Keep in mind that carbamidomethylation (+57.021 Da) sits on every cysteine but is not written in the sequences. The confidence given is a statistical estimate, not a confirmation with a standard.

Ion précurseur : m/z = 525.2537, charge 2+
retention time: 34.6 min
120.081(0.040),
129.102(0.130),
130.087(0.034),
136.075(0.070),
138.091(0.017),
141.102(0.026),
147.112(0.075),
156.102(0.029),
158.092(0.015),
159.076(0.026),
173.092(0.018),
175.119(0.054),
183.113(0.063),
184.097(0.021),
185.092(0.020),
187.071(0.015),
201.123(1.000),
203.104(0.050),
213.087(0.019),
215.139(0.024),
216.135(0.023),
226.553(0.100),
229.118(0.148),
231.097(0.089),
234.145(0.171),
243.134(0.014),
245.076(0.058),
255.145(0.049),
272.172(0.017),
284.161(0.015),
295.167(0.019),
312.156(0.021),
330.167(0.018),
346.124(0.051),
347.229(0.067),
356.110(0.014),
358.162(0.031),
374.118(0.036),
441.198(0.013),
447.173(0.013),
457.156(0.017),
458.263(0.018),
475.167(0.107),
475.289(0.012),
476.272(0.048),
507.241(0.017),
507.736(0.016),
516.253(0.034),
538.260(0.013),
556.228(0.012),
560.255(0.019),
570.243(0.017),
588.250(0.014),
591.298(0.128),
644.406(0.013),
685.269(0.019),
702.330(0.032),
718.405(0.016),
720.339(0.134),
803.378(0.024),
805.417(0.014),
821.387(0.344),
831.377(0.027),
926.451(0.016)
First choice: DLTEDEISK
Estimated confidence: near certain, 99%
Alternatives: none close
PTMs: none
Calculated monoisotopic mass: 1048.4924 Da
Explained intensity: 78%
Bonds covered: 7 of 8
Protein match: Small ribosomal subunit protein uS13 (rpsM, H9UD72)
Residues: 47-55
Neutral mass: 1048.493 Da
Peak identities:
mz,ion
129.102,y1-H2O+
130.087,y1-NH3+
147.112,y1+
201.123,a2+
203.104,internal TE-CO
213.087,internal TE-H2O
215.139,internal LT
216.135,y2-H2O+
229.118,b2+
231.097,internal TE
234.145,y2+
243.134,internal EI
245.076,internal ED
312.156,b3-H2O+
330.167,b3+
346.124,internal TED
347.229,y3+
356.110,internal EDE-H2O
358.162,internal DEI
374.118,internal EDE
441.198,b4-H2O+
458.263,y4-H2O+
475.167,internal TEDE
476.272,y4+
516.253,prec-H2O++
556.228,b5-H2O+
591.298,y5+
685.269,b6-H2O+
702.330,y6-H2O+
720.339,y6+
803.378,y7-H2O+
821.387,y7+

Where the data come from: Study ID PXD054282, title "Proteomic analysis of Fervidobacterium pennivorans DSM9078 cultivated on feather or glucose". Source species: Fervidobacterium pennivorans DSM 9078. Sample conditions: strain: DSM 9078; genome: CP003260. The protein sample was treated with trypsin for digestion. Instrument: Orbitrap Exploris 480.